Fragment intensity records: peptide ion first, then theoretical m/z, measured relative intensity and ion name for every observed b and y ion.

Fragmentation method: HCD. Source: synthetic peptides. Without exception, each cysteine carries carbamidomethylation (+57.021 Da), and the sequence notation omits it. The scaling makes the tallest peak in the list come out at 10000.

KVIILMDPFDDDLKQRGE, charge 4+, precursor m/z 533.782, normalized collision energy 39
148.060|1100 "y1"; 205.082|200 "y2"; 228.171|900 "b2"; 309.172|1100 "y5++"; 341.255|3701 "b3"; 361.183|2100 "y3"; 365.714|3999 "y6++"; 423.227|1100 "y7++"; 440.546|2200 "y11+++"; 454.339|7300 "b4";
480.741|2200 "y8++"; 489.242|7002 "y4"; 538.254|4399 "y9++"; 567.423|7900 "b5"; 611.789|6699 "y10++"; 617.337|5200 "y5"; 660.315|10000 "y11++"; 698.463|800 "b6"; 717.828|1000 "y12++"; 730.421|3601 "y6";
783.349|200 "y13++"; 813.490|600 "b7"; 845.448|2100 "y7"; 960.474|2400 "y8"; 1075.501|3899 "y9"; 1222.570|1600 "y10"

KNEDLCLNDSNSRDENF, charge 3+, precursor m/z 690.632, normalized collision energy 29
166.086|8779 "y1"; 280.129|2439 "y2"; 300.653|732 "b5++"; 372.188|975 "b3"; 380.668|2195 "b6++"; 487.215|3416 "b4"; 494.232|732 "b8++"; 551.745|2439 "b9++"; 600.299|6587 "b5"; 680.300|732 "y5";
760.329|9512 "b6"; 767.332|3171 "y6"; 773.849|1219 "b13++"; 831.363|2195 "b14++"; 873.413|5610 "b7"; 881.375|4146 "y7"; 895.884|7075 "b15++"; 952.906|10000 "b16++"; 968.407|4878 "y8"; 987.456|1219 "b8";
1083.434|4146 "y9"; 1102.483|1708 "b9"; 1197.477|3660 "y10"

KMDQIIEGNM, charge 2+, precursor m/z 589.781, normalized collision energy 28
150.058|6401 "y1"; 260.143|400 "b2"; 264.101|2300 "y2"; 308.660|200 "b5++"; 321.123|2500 "y3"; 365.202|1200 "b6++"; 375.170|900 "b3"; 429.723|900 "b7++"; 450.165|2200 "y4"; 458.234|300 "b8++";
503.228|1200 "b4"; 563.249|1600 "y5"; 616.312|8501 "b5"; 676.333|300 "y6"; 729.396|10000 "b6"; 858.439|6299 "b7"; 915.460|3201 "b8"; 1029.503|4600 "b9"

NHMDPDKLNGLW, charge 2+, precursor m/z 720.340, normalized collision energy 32
205.097|2300 "y1"; 252.109|10000 "b2"; 318.181|700 "y2"; 383.150|2700 "b3"; 476.221|200 "b8++"; 498.177|4199 "b4"; 533.243|400 "b9++"; 561.753|600 "b10++"; 602.330|200 "y5"; 618.296|500 "b11++";
663.319|700 "y11++"; 710.256|1600 "b6"; 730.425|500 "y6"; 838.351|600 "b7"; 942.504|3601 "y8"; 951.435|600 "b8"; 1057.531|1500 "y9"; 1065.478|600 "b9"; 1122.500|600 "b10"; 1188.572|1899 "y10";
1235.584|700 "b11"

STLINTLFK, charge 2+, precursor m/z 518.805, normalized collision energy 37
147.113|2600 "y1"; 189.087|5698 "b2"; 294.181|7598 "y2"; 302.171|800 "b3"; 407.265|2600 "y3"; 475.289|200 "y8++"; 508.313|2800 "y4"; 622.356|8701 "y5"; 735.440|10000 "y6"; 848.524|5400 "y7";
949.572|200 "y8"

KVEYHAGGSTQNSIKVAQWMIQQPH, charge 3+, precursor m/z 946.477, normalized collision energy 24
156.077|2500 "y1"; 253.130|10000 "y2"; 850.442|2500 "b16++"; 885.960|2500 "b17++"; 1055.529|2500 "y19++"; 1293.150|5000 "b23++"

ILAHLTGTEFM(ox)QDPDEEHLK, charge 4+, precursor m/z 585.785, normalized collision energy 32
147.113|1300 "y1"; 227.175|1100 "b2"; 260.197|1000 "y2"; 298.213|100 "b3"; 325.205|100 "b6++"; 397.256|1200 "y3"; 404.240|100 "b8++"; 434.214|5801 "y7++"; 435.271|1500 "b4"; 468.761|700 "b9++";
468.875|500 "y11+++"; 491.727|700 "y8++"; 526.298|800 "y4"; 542.295|400 "b10++"; 548.355|1000 "b5"; 555.757|200 "y9++"; 629.274|1000 "y10++"; 649.403|500 "b6"; 655.341|1700 "y5"; 702.809|600 "y11++";
706.425|500 "b7"; 743.016|200 "y19+++"; 770.368|1500 "y6"; 807.472|600 "b8"; 846.365|100 "y14++"; 867.421|10000 "y7"; 896.888|200 "y15++"; 936.515|2200 "b9"; 982.448|1801 "y8"; 1083.583|600 "b10";
1110.506|800 "y9"; 1257.542|200 "y10"

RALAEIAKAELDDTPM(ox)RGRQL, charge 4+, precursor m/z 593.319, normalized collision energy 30
132.102|3135 "y1"; 260.160|448 "y2"; 271.158|298 "b5++"; 412.267|1045 "b4"; 427.266|448 "b8++"; 437.240|448 "y7++"; 462.785|2537 "b9++"; 466.253|448 "b13+++"; 473.283|448 "y4"; 487.764|7017 "y8++";
527.306|1343 "b10++"; 541.309|10000 "b5"; 545.277|1642 "y9++"; 549.282|2388 "y14+++"; 572.961|448 "y15+++"; 602.791|895 "y10++"; 641.362|1642 "b12++"; 654.393|4924 "b6"; 659.333|2537 "y11++"; 698.875|3135 "b13++";
704.372|597 "b19+++"; 723.854|3284 "y12++"; 725.430|7612 "b7"; 759.372|8359 "y13++"; 823.420|1791 "y14++"; 853.525|1194 "b8"; 858.939|1194 "y15++"

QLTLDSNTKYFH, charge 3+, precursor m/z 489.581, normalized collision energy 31
156.077|10000 "y1"; 242.150|200 "b2"; 303.145|600 "y2"; 348.179|200 "y5++"; 405.201|300 "y6++"; 448.717|1700 "y7++"; 466.208|800 "y3"; 506.230|3301 "y8++"; 562.772|1600 "y9++"; 594.303|600 "y4";
613.296|1200 "y10++"; 695.351|500 "y5"; 809.394|200 "y6"; 896.426|400 "y7"; 1011.453|600 "y8"

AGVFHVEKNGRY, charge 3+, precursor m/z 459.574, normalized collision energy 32
129.066|1400 "b2"; 182.081|1000 "y1"; 228.134|500 "b3"; 319.174|400 "y5++"; 338.182|100 "y2"; 383.696|200 "y6++"; 395.204|1500 "y3"; 433.230|800 "y7++"; 501.759|10000 "y8++"; 509.247|3999 "y4";
575.294|9399 "y9++"; 611.330|300 "b6"; 624.828|2100 "y10++"; 637.342|2800 "y5"; 653.339|9102 "y11++"; 740.373|100 "b7"; 766.384|6201 "y6"; 865.453|6802 "y7"; 1002.512|1300 "y8"; 1149.580|300 "y9"

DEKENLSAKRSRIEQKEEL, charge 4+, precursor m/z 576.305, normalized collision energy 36
132.102|4565 "y1"; 245.077|2391 "b2"; 261.145|217 "y2"; 373.172|435 "b3"; 502.214|652 "b4"; 518.282|652 "y4"; 525.293|1087 "y13+++"; 552.960|435 "b14+++"; 562.988|870 "y14+++"; 566.304|435 "y9++";
595.646|1740 "b15+++"; 601.002|3914 "y15+++"; 616.257|435 "b5"; 638.345|5435 "b16+++"; 644.017|9780 "y16+++"; 644.354|10000 "y10++"; 646.341|435 "y5"; 681.359|4348 "b17+++"; 686.715|8262 "y17+++"; 724.373|3044 "b18+++";
787.436|1087 "y13++"; 843.979|652 "y14++"; 901.000|1957 "y15++"; 965.521|1087 "y16++"